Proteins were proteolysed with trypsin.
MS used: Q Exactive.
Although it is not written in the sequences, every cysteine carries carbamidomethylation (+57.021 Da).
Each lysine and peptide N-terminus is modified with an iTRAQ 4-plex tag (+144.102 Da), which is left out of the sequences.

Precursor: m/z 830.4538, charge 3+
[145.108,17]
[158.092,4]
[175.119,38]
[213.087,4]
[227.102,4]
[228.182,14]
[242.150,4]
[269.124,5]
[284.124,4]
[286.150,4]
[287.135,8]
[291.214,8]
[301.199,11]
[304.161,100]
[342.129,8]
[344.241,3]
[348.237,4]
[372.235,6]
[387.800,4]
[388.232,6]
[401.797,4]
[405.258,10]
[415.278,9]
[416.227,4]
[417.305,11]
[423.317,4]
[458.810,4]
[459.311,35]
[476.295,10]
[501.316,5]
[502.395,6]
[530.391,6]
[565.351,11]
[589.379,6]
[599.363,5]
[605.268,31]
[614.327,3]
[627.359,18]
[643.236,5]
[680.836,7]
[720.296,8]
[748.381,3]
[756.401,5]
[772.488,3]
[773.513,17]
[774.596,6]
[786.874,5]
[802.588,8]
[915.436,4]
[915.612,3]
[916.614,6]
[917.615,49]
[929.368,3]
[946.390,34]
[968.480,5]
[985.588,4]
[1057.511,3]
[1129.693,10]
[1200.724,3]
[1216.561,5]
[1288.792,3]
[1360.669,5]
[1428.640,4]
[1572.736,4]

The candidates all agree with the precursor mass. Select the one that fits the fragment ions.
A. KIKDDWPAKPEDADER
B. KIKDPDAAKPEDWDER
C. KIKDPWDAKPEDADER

Chosen: B (KIKDPDAAKPEDWDER). Matches (b and y ions) = 10 for A, 19 for B and 11 for C.

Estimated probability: 0.99
Peak labels: 304.161 y2 | 917.615 b4 | 175.119 y1 | 459.311 b4++ | 946.390 y7 | 605.268 y4 | 627.359 internal-PDAAK | 145.108 intact tag | 565.351 b6++ | 417.305 b1 | 1129.693 b6 | 415.278 internal-AAK | 802.588 b3 | 287.135 y2-NH3 | 342.129 internal-PED | 720.296 y5 | 680.836 y10++ | 388.232 internal-KD | 502.395 a2 | 530.391 b2 | 774.596 a3 | 643.236 internal-PEDWD | 786.874 y12++ | 501.316 internal-IKD | 1360.669 y10 | 213.087 internal-DP | 401.797 b3++ | 227.102 internal-PE | 1572.736 y12 | 158.092 y1-NH3 | 284.124 internal-PDA | 286.150 y2-H2O | 344.241 internal-AK | 614.327 internal-KPED | 929.368 y7-NH3 | 772.488 b9++ | 1200.724 b7